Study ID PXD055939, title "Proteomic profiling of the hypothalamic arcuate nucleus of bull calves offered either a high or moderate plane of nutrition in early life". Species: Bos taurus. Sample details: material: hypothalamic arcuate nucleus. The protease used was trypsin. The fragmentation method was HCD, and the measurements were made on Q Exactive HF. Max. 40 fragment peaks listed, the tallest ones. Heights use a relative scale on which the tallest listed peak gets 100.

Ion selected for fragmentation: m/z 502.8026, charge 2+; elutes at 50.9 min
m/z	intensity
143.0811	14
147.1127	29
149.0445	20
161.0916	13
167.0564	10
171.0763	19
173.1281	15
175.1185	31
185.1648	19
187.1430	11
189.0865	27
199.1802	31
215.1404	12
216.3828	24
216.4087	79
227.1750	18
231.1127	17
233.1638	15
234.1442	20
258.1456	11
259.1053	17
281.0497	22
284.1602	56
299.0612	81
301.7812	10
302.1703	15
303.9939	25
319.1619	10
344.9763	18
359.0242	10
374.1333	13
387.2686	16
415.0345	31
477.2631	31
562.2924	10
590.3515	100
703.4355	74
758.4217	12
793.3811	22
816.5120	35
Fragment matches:
147.11,y1
161.09,a2
171.08,b2-H2O
187.14,TL-CO internal
189.09,b2
199.18,LI-CO internal
215.14,TL internal
227.18,LI internal
234.14,y2
258.15,ISG internal
284.16,b3-H2O
302.17,b3
477.26,y5
590.35,y6
703.44,y7
816.51,y8
Candidate peptides:
1) STLIISGVSK (strong)
Mods: none | Formula: C44H81N11O15 | Cleavages seen: 6 of 9 | Measured neutral mass: 1003.591 Da | Order not fixed by the main ion series: S1-T2, S6-V8